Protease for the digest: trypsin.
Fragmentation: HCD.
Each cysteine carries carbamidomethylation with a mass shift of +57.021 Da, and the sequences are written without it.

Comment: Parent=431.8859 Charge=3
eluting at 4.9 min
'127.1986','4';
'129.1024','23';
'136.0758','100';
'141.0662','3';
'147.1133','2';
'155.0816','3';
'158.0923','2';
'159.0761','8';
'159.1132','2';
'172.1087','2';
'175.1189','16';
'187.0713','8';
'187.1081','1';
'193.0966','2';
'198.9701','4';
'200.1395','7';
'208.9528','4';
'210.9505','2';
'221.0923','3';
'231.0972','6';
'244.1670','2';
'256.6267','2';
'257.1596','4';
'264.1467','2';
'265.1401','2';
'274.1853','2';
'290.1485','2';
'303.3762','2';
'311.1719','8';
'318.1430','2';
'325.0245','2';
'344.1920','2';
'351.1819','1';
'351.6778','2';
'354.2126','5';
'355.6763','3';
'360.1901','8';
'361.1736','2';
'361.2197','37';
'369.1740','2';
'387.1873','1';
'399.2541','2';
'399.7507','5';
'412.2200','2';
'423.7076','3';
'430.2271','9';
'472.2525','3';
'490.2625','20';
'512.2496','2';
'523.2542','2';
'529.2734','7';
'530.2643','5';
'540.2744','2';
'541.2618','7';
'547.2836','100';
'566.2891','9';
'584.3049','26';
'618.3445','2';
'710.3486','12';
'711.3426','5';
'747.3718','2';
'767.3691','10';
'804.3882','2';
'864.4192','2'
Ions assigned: 136.0758 is imm Y, 547.2836 is y5, 361.2197 is y3, 584.3049 is b6, 490.2625 is y4, 175.1189 is y1, 710.3486 is y6, 767.3691 is y7, 566.2891 is b6-H2O, 430.2271 is b4, 159.0761 is internal GE-CO, 187.0713 is internal GE, 529.2734 is y5-H2O, 200.1395 is b2, 231.0972 is internal TE, 257.1596 is y2-NH3, 155.0816 is internal PG, 221.0923 is internal GY, 472.2525 is y4-H2O, 355.6763 is y6++, 423.7076 is y8-H2O++, 412.2200 is b4-H2O, 172.1087 is y3-H2O++, 804.3882 is b8, 193.0966 is internal GY-CO, 159.1132 is internal SV-CO, 747.3718 is b7, 864.4192 is y8, 265.1401 is y5-H2O++, 318.1430 is internal PGY, 274.1853 is y2, 264.1467 is b5++, 344.1920 is y3-NH3, 158.0923 is y1-NH3, 187.1081 is internal SV
Top hit: AKTEPGYGESVR
P(correct): 98%
Other candidates: n/a
Explained intensity: 79% | Backbone bonds with an ion: 9 of 11 | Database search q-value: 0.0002 | Observed mass: 1292.636 Da | Order taken from the database: A1-K2, T3-E4